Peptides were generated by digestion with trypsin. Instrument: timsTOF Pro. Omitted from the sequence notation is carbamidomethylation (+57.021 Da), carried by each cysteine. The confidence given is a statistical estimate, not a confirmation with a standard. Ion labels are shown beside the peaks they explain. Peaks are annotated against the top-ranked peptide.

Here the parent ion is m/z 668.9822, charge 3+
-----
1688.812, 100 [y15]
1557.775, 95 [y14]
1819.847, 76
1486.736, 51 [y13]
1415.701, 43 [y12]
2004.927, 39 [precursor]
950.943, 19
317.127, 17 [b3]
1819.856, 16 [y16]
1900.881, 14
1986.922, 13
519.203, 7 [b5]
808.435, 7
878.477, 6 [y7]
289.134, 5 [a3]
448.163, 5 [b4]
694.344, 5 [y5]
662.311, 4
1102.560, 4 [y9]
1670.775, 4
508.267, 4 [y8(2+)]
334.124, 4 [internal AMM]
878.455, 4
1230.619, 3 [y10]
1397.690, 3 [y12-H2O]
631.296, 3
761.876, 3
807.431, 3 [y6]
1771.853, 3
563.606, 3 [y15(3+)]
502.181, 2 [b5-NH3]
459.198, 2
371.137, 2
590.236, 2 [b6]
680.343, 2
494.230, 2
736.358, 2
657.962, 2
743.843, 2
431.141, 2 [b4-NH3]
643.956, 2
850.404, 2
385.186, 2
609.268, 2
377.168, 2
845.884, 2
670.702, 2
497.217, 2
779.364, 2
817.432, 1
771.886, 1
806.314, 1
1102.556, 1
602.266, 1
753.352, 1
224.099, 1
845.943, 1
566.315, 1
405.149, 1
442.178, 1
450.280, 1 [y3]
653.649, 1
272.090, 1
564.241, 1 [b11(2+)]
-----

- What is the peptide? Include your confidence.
  NAMMAAGQQSHALEDFKR
Match probability: 0.99